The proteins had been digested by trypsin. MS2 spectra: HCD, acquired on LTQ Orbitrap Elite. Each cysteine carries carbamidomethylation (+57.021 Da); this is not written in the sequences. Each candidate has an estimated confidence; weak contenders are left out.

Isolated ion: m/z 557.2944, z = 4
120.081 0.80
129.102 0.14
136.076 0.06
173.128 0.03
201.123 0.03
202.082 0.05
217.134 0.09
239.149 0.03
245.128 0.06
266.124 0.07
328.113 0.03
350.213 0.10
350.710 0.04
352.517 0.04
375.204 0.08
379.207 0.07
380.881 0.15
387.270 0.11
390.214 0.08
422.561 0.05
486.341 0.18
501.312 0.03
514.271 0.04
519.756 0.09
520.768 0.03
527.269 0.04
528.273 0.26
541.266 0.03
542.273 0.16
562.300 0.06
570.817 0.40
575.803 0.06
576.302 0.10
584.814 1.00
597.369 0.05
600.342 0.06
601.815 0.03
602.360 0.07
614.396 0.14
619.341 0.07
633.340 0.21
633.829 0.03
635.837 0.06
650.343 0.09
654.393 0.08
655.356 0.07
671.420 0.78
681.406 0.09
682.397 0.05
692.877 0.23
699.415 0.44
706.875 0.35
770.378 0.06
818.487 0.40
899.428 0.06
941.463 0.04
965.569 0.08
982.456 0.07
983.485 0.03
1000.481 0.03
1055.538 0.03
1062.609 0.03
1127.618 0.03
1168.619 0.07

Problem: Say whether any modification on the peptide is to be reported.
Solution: No modifications to list.

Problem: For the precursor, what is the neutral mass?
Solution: 2225.148 Da, found by subtracting 1.00728 from the m/z and multiplying the difference by 4.

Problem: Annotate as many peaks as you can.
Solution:
387.270  y3 +LRV
501.312  y4 +N
602.360  y5 +T
699.415  y6 +P
350.213  y6++
1127.618  y10
266.124  b2 +HQ
379.207  b3 +L
542.273  b4 +Y
655.356  b5 +I
770.378  b6 +D
899.428  b7 +E
1000.481  b8 +T
681.406  y6-H2O
682.397  y6-NH3
982.456  b8-H2O
541.266  b9-H2O++
136.076  imm(Y)

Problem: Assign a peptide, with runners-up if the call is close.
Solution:
* HQLYIDETVNSNIPTNLRV: firm

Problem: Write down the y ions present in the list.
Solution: y3, y4, y5, y6 and y10.

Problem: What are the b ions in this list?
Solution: b2, b3, b4, b5, b6, b7 and b8.

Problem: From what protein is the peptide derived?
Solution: Fibrinogen beta chain (FGB, P02675), residues 179 to 197.